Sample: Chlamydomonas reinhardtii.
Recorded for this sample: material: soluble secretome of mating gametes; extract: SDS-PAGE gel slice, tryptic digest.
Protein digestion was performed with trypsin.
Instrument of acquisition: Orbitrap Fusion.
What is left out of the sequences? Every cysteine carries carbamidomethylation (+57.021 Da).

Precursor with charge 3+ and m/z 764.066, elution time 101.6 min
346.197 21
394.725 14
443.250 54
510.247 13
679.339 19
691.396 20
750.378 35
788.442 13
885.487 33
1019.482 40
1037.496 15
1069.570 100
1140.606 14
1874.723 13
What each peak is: 691.396 is y6 | 346.197 is y6^2+ | 788.442 is y7 +P | 394.725 is y7^2+ | 885.487 is y8 +P | 443.250 is y8^2+ | 1069.570 is y10 +PS | 1140.606 is y11 +A | 679.339 is b6 | 750.378 is b7 +A | 1037.496 is b10 +AES | 1019.482 is b10-H2O | 510.247 is b10-H2O^2+
Top hit: HDELLAAAESIAPSPPPPPQPR (90%)
Cleavages seen: 8 of 21; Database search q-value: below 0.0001; From protein: VHS domain-containing protein (CHLRE_06g292000v5, A0A2K3DQG7); Location: 457-478; Species: Chlamydomonas reinhardtii; Order taken from the database: H1-A6, A8-S10, P13-S14, P17-R22